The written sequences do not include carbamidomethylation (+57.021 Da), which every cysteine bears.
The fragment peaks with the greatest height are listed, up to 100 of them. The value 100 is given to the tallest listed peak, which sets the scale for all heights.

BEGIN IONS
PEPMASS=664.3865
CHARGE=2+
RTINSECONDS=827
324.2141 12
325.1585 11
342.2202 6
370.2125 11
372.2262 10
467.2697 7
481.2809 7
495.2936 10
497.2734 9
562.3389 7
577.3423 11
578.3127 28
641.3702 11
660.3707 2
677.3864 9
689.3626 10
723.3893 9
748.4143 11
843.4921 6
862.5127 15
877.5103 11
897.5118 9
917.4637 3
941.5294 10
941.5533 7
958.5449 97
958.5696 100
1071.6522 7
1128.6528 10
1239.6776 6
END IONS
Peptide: AQGLPIAVATSTAK (99%)
Chemical formula: C58H102N16O19
Precursor neutral mass: 1326.758 Da
Order not shown by the fragments: A1-Q2, A9-K14
Annotated peaks:
578.3127	y6
677.3864	y7
748.4143	y8
958.5449	y10
1071.6522	y11
1128.6528	y12
370.2125	b4
467.2697	b5
843.4921	y9-H2O
941.5294	y10-NH3
1239.6776	y13-NH3
562.3389	b6-H2O

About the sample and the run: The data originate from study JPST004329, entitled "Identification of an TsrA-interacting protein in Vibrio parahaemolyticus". Recorded for this sample: organism: Vibrio parahaemolyticus; strain: RIMD2210633. Proteolytic enzyme: trypsin.